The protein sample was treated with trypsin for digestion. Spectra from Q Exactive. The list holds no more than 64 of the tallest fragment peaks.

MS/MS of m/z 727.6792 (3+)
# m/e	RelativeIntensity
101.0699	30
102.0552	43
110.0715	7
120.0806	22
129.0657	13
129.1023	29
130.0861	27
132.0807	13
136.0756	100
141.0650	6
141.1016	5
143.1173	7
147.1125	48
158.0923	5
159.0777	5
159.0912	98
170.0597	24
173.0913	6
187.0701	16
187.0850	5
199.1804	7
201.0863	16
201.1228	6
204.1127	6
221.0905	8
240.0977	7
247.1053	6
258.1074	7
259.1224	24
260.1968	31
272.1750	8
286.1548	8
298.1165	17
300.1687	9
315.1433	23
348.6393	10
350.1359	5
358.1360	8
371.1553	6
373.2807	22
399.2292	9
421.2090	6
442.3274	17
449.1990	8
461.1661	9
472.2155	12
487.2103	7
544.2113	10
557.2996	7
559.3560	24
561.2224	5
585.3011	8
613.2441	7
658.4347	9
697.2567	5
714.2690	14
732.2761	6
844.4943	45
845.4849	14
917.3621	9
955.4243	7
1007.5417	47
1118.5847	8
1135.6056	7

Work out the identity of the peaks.
136.0756 (Imm-Y), 159.0912 (Imm-W), 147.1125 (y1), 1007.5417 (y8), 844.4943 (y7), 102.0552 (Imm-E), 260.1968 (y2), 101.0699 (Imm-Q), 129.1023 (y1-H2O), 130.0861 (y1-NH3), 559.3560 (y4), 315.1433 (b2), 373.2807 (y3), 298.1165 (b2-NH3), 201.0863 (int(AE)), 187.0701 (int(GE)), 714.2690 (b6-H2O), 472.2155 (int(GEVW)), 544.2113 (b4), 917.3621 (b8), 658.4347 (y5), 300.1687 (int(WL)), 1118.5847 (y9-NH3), 221.0905 (int(YG)), 272.1750 (int(WL-CO)), 358.1360 (int(QND)), 286.1548 (int(VW)), 449.1990 (int(YGEV)), 1135.6056 (y9), 613.2441 (b5-H2O), 240.0977 (int(EQ-H2O)), 258.1074 (int(EQ)), 173.0913 (int(AE-CO)), 732.2761 (b6)

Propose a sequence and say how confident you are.
WQNDSTNAEQYGEVWLIK
Chance of being right: 99%

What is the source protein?
BIG2 domain-containing protein (HMPREF9195_01291, A0AA87NSU6, Treponema medium), residues 466 to 483.

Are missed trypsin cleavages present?
No, none.

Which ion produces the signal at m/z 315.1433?
You are looking at b2 at m/z 315.1433, which corresponds to the first 2 residues (WQ), charge 1+.

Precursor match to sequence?
From the calculated m/z, 727.6798, an error of -0.8 ppm follows.